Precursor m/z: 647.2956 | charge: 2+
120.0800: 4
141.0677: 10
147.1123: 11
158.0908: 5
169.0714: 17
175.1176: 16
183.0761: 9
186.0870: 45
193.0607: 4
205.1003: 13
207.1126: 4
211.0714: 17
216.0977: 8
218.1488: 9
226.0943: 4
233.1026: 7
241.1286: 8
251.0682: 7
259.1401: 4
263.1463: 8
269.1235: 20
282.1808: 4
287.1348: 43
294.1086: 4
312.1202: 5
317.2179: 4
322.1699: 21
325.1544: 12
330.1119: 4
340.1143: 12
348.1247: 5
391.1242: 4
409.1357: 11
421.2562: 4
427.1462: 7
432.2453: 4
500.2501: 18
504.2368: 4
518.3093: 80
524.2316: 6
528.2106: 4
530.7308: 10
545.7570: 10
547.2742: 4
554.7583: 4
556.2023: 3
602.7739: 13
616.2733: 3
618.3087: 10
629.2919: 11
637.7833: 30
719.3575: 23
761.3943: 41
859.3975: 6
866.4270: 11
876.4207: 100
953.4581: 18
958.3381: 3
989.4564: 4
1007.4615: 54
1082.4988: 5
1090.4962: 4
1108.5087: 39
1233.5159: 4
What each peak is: 175.12 -> y1, 421.26 -> y3, 518.31 -> y4, 761.39 -> y6, 876.42 -> y7, 1007.46 -> y8, 504.24 -> y8^2+, 1108.51 -> y9, 554.76 -> y9^2+, 186.09 -> b2, 287.13 -> b3, 859.40 -> y7-NH3, 989.46 -> y8-H2O, 1090.50 -> y9-H2O, 545.76 -> y9-H2O^2+, 602.77 -> y10-H2O^2+, 269.12 -> b3-H2O, 158.09 -> a2, 259.14 -> a3, 216.10 -> NT internal, 330.11 -> TMD-H2O internal, 348.12 -> TMD internal, 120.08 -> imm(F)
Peptide call: ANTMDNEPVFR, 0.99
Mods: none | Chemical formula: C54H84N16O19S | Explained intensity: 58% | Bond coverage: 7 of 10 | Species: Heligmosomoides polygyrus | Measured neutral mass: 1292.577 Da | Order taken from the database: A1-N2, N6-E7, V9-F10

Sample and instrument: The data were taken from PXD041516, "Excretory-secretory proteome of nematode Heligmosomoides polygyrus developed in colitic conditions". The sample originates from Heligmosomoides polygyrus bakeri. Sample conditions: material: excretory-secretory products; time: L4 stage (6 days post infection). Proteins were proteolysed with trypsin. The measurements were made on LTQ Orbitrap Elite.